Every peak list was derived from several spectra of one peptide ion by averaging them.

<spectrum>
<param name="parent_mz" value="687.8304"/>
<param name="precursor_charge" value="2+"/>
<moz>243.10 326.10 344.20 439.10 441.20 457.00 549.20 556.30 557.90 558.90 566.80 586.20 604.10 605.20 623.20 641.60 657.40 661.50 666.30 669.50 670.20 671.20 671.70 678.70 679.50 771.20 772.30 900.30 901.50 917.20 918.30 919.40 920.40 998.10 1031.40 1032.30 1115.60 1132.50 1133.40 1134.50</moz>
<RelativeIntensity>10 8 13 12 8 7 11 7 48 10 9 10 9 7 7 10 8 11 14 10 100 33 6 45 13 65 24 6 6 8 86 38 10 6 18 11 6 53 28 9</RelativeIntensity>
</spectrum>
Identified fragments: 243.10 = b2+, 326.10 = b3-H2O+, 344.20 = b3+, 439.10 = b4-H2O+, 441.20 = y4+, 556.30 = y5+, 557.90 = y10-H2O++, 566.80 = y10++, 586.20 = b5-H2O+, 670.20 = y6+, 671.20 = y6+ 13C, 678.70 = precursor-H2O++, 771.20 = y7+, 772.30 = y7+ 13C, 900.30 = y8-H2O+, 918.30 = y8+, 919.40 = y8+ 13C, 1031.40 = y9+, 1032.30 = y9+ 13C, 1132.50 = y10+, 1133.40 = y10+ 13C
Sequence: IETLFTNDLDHG (firm, 99%)
Formula: C60H91N15O22
Bond coverage: 7 of 11
From protein: DNA-directed RNA polymerase subunit beta (rpoB, P0A8V2)

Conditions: The sample is from Escherichia coli. The method of fragmentation was CID. MS2 resolution: low (0.5 m/z tolerance).